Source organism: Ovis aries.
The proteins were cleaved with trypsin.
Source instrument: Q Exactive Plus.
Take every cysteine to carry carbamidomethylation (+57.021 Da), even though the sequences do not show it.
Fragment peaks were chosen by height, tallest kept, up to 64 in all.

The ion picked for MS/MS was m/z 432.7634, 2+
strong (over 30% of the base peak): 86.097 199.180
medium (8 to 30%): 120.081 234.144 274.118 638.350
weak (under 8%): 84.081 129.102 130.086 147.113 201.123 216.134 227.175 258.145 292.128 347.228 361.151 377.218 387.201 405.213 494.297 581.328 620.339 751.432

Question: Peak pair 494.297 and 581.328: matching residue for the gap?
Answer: The peaks are 87.031 apart, matching serine (S) with residue mass 87.032.

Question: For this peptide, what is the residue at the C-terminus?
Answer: Lysine, i.e. K.

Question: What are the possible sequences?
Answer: LLGSFLSK
Assignment confidence: secure

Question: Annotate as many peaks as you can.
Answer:
  84.081 Imm-K-NH3
  86.097 Imm-L/I
  120.081 Imm-F
  129.102 y1-H2O
  130.086 y1-NH3
  147.113 y1
  199.180 a2
  201.123 int(LS)
  216.134 y2-H2O
  227.175 b2
  234.144 y2
  258.145 int(LGS)
  274.118 int(GSF-H2O)
  292.128 int(GSF)
  347.228 y3
  405.213 int(LGSF)
  494.297 y4
  581.328 y5
  620.339 y6-H2O
  638.350 y6
  751.432 y7

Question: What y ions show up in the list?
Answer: y1, y2, y3, y4, y5, y6 and y7.

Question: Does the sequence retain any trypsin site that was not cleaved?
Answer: It has none.

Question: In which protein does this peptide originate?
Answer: Transmembrane protein 101 (TMEM101, A0AC11BZ87), residues 284 to 291 (other genes whose proteins hold it: 2).